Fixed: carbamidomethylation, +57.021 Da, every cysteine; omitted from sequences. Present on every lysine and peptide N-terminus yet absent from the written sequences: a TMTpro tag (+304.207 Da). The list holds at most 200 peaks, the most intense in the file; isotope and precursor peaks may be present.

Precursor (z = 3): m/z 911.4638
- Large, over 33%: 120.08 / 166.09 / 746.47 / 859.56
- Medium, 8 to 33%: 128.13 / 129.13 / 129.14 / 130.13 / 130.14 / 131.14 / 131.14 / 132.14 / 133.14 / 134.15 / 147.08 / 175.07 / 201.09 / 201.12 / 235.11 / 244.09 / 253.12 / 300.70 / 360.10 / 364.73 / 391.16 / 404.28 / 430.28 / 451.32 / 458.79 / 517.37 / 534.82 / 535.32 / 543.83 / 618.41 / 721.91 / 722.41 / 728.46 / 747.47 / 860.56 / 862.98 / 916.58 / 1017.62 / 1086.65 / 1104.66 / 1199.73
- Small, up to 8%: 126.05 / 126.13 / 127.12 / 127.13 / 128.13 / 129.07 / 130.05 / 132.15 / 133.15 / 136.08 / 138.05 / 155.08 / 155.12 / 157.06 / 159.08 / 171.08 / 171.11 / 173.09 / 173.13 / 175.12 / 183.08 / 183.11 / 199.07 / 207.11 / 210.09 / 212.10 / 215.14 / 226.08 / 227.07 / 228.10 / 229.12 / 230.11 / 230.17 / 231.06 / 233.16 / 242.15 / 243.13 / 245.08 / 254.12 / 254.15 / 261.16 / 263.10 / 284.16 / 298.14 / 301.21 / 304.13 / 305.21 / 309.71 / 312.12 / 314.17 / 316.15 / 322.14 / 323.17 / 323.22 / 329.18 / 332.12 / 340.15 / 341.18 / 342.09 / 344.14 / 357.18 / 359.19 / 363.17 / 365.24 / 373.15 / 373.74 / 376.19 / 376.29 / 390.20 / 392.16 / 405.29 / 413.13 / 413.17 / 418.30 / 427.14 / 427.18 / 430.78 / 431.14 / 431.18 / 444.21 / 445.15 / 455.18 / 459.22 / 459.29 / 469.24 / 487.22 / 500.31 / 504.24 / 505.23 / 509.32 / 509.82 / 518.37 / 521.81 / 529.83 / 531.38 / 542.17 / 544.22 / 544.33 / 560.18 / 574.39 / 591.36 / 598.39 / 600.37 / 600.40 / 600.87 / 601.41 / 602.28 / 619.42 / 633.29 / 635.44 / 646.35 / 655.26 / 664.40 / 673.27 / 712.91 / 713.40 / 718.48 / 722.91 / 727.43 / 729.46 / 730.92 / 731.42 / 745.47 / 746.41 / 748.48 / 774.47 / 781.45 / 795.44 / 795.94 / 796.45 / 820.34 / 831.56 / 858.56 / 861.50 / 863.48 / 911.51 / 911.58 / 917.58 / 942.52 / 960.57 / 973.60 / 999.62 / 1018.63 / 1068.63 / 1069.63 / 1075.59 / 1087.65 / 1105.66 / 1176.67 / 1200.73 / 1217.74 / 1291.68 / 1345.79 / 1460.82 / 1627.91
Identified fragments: [(166.09, "y1"), (253.12, "y2"), (340.15, "y3"), (404.28, "b1"), (517.37, "b2"), (618.41, "b3"), (746.47, "b4"), (859.56, "b5"), (916.58, "b6"), (1017.62, "b7"), (1104.66, "b8"), (1217.74, "b9"), (1345.79, "b10"), (1460.82, "b11"), (235.11, "y2-H2O"), (322.14, "y3-H2O"), (600.40, "b3-H2O"), (728.46, "b4-H2O"), (999.62, "b7-H2O"), (1086.65, "b8-H2O"), (1199.73, "b9-H2O"), (376.29, "a1"), (718.48, "a4"), (831.56, "a5"), (147.08, "internal-SS-CO"), (157.06, "internal-SS-H2O"), (159.08, "internal-GT"), (171.11, "internal-IG"), (173.09, "internal-EA-CO"), (173.13, "internal-SI-CO"), (175.07, "internal-SS"), (183.08, "internal-EA-H2O"), (183.11, "internal-SI-H2O"), (201.09, "internal-EA"), (201.12, "internal-SI"), (212.10, "internal-TQ-H2O"), (215.14, "internal-LT"), (227.07, "internal-ED-H2O"), (229.12, "internal-DL"), (230.11, "internal-TQ"), (231.06, "internal-DD"), (233.16, "internal-FI-CO"), (242.15, "internal-QI"), (243.13, "internal-IE"), (244.09, "internal-QD"), (245.08, "internal-ED"), (261.16, "internal-FI"), (263.10, "internal-DF"), (298.14, "internal-DLS-H2O"), (314.17, "internal-IEA"), (316.15, "internal-DLS"), (329.18, "internal-SIQ"), (342.09, "internal-EDD-H2O"), (344.14, "internal-DDL"), (357.18, "internal-IQD"), (359.19, "internal-IGTS"), (360.10, "internal-EDD"), (376.19, "internal-DFI"), (390.20, "internal-FIE"), (391.16, "internal-QDF"), (431.14, "internal-AEDD"), (431.18, "internal-DDLS"), (444.21, "internal-SIQD"), (445.15, "internal-EAED"), (504.24, "internal-IQDF"), (505.23, "internal-DFIE"), (120.08, "F immonium"), (305.21, "intact tag"), (126.13, "tag reporter"), (127.12, "tag reporter"), (127.13, "tag reporter"), (128.13, "tag reporter"), (128.13, "tag reporter"), (129.13, "tag reporter"), (129.14, "tag reporter"), (130.13, "tag reporter"), (130.14, "tag reporter"), (131.14, "tag reporter"), (131.14, "tag reporter"), (132.14, "tag reporter"), (132.15, "tag reporter"), (133.14, "tag reporter"), (133.15, "tag reporter"), (134.15, "tag reporter"), (254.12, "y2 isotope"), (392.16, "internal-QDF isotope"), (405.29, "b1 isotope"), (518.37, "b2 isotope"), (601.41, "b3-H2O isotope"), (619.42, "b3 isotope"), (729.46, "b4-H2O isotope"), (747.47, "b4 isotope"), (748.48, "b4 2nd isotope"), (860.56, "b5 isotope"), (917.58, "b6 isotope"), (1018.63, "b7 isotope"), (1087.65, "b8-H2O isotope"), (1105.66, "b8 isotope"), (1200.73, "b9-H2O isotope")]
Likeliest peptide: VLTQIGTSIQDFIEAEDDLSSF [0.99]
Theoretical neutral mass: 2731.3765 Da | Mass error: -2.5 ppm | Intensity explained: 67% | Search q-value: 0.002 | Species: Homo sapiens | Observed mass: 2731.370 Da | Specificity: one end was not made by the enzyme | Order not fixed by the main ion series: F12-L19

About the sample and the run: The sample is from Homo sapiens. Digestion enzyme: trypsin. Instrument = Orbitrap Exploris 480; fragmentation = HCD.